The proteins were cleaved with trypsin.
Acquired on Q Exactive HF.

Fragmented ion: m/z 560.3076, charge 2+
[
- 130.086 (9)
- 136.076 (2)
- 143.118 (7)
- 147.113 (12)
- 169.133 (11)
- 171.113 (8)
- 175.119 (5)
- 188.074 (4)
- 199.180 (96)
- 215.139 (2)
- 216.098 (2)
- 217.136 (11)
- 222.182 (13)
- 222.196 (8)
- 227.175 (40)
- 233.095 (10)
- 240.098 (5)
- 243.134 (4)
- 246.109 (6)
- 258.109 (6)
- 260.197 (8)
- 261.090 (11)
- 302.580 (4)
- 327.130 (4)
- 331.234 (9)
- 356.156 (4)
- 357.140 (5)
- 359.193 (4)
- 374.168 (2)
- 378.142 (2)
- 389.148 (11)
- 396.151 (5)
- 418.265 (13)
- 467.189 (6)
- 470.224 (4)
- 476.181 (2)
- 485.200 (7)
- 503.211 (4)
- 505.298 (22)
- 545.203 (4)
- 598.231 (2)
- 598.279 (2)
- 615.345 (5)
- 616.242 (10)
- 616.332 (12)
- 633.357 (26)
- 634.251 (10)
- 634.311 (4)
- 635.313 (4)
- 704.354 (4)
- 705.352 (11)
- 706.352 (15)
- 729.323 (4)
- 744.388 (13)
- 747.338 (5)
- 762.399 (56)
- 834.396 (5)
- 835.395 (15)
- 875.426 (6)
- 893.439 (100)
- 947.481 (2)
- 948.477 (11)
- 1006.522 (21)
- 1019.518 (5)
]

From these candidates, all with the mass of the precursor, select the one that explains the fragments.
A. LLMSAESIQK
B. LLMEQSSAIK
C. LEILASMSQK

LLMEQSSAIK, listed as B.

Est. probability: 99%
Fragment matches: 130.086: y1-NH3, 147.113: y1, 199.180: a2, 216.098: internal QS, 227.175: b2, 233.095: internal ME-CO, 240.098: internal EQ-H2O, 246.109: internal SSA, 258.109: internal EQ, 260.197: y2, 261.090: internal ME, 331.234: y3, 359.193: internal SSAI, 374.168: internal QSSA, 389.148: internal MEQ, 418.265: y4, 476.181: internal MEQS, 505.298: y5, 615.345: y6-H2O, 616.332: y6-NH3, 633.357: y6, 744.388: y7-H2O, 762.399: y7, 875.426: y8-H2O, 893.439: y8, 1006.522: y9